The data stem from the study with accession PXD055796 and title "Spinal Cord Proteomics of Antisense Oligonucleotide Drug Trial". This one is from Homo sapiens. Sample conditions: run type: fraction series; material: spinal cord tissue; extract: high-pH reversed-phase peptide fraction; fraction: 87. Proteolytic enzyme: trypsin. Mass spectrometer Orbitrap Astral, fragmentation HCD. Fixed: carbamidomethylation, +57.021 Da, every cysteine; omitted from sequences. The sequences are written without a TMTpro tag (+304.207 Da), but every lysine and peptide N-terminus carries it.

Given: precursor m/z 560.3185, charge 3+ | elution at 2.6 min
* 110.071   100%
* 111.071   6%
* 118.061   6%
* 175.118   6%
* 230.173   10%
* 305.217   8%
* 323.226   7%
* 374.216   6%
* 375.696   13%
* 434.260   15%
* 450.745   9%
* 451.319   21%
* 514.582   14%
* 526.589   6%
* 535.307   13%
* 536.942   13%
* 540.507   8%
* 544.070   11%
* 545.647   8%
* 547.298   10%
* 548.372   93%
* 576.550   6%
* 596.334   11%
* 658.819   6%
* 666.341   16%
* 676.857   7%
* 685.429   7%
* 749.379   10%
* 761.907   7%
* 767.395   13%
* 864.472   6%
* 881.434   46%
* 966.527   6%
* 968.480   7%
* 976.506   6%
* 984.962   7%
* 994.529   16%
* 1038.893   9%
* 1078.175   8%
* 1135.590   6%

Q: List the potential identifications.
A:
1. ETMTNLHPK, 0.99

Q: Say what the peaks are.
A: H immonium 110.07; y2 548.37; b5 881.43; y1 451.32; b3 666.34; b6 994.53; b1 434.26; b2 535.31; b4 767.40; b4-H2O 749.38; whole tag 305.22; y3 685.43; b6-H2O 976.51; a6 966.53